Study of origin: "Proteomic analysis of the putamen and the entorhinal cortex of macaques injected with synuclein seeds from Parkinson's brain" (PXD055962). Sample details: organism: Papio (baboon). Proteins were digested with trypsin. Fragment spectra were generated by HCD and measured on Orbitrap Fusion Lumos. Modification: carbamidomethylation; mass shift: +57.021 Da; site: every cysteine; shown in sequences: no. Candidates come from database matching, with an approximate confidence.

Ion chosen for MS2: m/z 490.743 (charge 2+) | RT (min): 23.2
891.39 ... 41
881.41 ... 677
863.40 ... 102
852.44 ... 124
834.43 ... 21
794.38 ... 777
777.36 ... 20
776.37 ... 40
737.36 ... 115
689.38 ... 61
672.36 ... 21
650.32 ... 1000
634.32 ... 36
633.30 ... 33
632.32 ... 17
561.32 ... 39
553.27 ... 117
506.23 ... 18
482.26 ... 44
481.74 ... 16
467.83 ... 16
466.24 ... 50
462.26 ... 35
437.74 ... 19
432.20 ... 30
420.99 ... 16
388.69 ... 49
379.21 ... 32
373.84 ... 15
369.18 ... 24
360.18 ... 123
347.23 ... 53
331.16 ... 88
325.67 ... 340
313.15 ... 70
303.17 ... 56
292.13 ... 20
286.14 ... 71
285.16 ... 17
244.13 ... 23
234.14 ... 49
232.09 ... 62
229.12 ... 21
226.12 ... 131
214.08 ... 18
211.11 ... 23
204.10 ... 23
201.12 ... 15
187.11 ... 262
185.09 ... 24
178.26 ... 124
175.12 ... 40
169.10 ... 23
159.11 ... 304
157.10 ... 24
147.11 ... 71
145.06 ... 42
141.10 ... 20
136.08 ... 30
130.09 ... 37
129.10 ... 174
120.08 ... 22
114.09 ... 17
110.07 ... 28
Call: VSGSPSSGFR
P(correct): 99%
Modifications: none | Source protein: Neurofilament medium polypeptide (NEFM, A0A2I3LY52) | Position in protein: 27-36
Fragment assignments: imm(F) 120.08, internal SG 145.06, internal SP-CO 157.10, a2 159.11, b2-H2O 169.10, y1 175.12, internal SP 185.09, b2 187.11, internal SGS-H2O 214.08, b3-H2O 226.12, internal SGS 232.09, b3 244.13, internal SGF 292.13, a4 303.17, b4-H2O 313.15, y6²⁺ 325.67, b4 331.16, y7-H2O²⁺ 360.18, y7²⁺ 369.18, y3 379.21, y8-H2O²⁺ 388.69, y9-H2O²⁺ 432.20, y4 466.24, p-H2O²⁺ 481.74, y5 553.27, y6-H2O 632.32, y6-NH3 633.30, y6 650.32, y7 737.36, y8-H2O 776.37, y8 794.38, y9-H2O 863.40, y9 881.41
Likely also present: KYQVDLSK/2 at m/z 490.77, with y1 147.11, y2 234.14, y3 347.23, y4 462.26, y5 561.32, b5 634.32, y6 689.38, b7 834.43, y7 852.44